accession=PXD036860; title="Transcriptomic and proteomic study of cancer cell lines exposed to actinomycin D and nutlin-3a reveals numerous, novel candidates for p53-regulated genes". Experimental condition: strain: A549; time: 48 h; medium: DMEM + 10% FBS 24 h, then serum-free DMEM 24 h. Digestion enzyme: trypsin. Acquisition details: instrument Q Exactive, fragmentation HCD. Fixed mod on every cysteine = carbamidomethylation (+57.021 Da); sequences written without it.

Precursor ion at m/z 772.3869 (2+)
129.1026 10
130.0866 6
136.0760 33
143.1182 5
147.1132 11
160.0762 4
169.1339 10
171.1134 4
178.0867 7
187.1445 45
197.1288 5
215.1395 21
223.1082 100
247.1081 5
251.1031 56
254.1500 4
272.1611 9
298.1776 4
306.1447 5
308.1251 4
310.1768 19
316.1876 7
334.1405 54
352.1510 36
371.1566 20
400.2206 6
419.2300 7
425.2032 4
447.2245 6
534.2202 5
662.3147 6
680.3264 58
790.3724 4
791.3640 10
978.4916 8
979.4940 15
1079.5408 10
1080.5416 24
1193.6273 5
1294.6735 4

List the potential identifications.
#1 SYTITGLQPGTDYK	99%

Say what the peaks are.
147.1132 y1 +K | 310.1768 y2 +Y | 425.2032 y3 +D | 680.3264 y6 +PGT | 978.4916 y9 +GLQ | 1079.5408 y10 +T | 251.1031 b2 +SY | 352.1510 b3 +T | 129.1026 y1-H2O | 130.0866 y1-NH3 | 662.3147 y6-H2O | 790.3724 y7-H2O | 791.3640 y7-NH3 | 334.1405 b3-H2O | 447.2245 b4-H2O | 223.1082 a2 | 143.1182 internal-GL-CO | 171.1134 internal-GL | 187.1445 internal-TI-CO | 197.1288 internal-TI-H2O | 215.1395 internal-TI | 254.1500 internal-ITG-H2O | 272.1611 internal-ITG | 298.1776 internal-TIT-H2O | 316.1876 internal-TIT | 371.1566 internal-PGTD | 400.2206 internal-TGLQ | 534.2202 internal-PGTDY | 136.0760 imm Y

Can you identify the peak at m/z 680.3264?
The peak at m/z 680.3264 is assigned to y6, which represents the last 6 residues (PGTDYK), charge 1+.

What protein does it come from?
Fibronectin (FN1, P02751), residues 1958 to 1971.

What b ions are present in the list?
b2 and b3.